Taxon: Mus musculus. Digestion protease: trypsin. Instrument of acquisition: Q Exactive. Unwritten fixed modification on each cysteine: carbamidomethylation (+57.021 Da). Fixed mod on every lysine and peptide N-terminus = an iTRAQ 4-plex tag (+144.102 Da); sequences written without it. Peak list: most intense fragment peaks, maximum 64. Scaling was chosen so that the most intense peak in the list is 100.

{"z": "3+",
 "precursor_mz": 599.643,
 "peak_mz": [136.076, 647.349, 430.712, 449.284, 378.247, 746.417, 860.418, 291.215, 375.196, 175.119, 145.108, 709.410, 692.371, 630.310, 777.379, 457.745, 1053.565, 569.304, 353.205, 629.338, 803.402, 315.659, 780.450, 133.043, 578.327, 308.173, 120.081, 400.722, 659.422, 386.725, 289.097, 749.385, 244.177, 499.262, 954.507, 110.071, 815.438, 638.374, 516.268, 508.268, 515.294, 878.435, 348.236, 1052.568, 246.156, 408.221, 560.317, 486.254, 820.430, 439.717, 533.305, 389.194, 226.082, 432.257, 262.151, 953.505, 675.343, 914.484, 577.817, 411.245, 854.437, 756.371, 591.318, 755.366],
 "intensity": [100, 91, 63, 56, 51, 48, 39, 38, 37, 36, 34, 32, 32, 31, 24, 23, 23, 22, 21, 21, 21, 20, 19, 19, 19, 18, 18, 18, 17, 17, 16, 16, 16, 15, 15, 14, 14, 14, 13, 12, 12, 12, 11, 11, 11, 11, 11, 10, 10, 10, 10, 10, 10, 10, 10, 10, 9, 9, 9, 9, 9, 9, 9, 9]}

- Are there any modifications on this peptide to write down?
  Modifications to report: none.

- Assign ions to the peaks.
  291.215 (y1) | 378.247 (y2) | 449.284 (y3) | 578.327 (y4) | 692.371 (y5) | 820.430 (y6) | 353.205 (b2) | 516.268 (b3) | 630.310 (b5) | 315.659 (b5++) | 777.379 (b6) | 389.194 (b6++) | 878.435 (b7) | 439.717 (b7++) | 432.257 (y3-NH3) | 560.317 (y4-H2O) | 675.343 (y5-NH3) | 803.402 (y6-NH3) | 860.418 (b7-H2O) | 430.712 (b7-H2O++) | 749.385 (a6) | 110.071 (imm(H)) | 120.081 (imm(F)) | 136.076 (imm(Y)) | 145.108 (cleaved tag)

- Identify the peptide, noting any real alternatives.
  * AHYGGFTVQNEASK - secure, 99%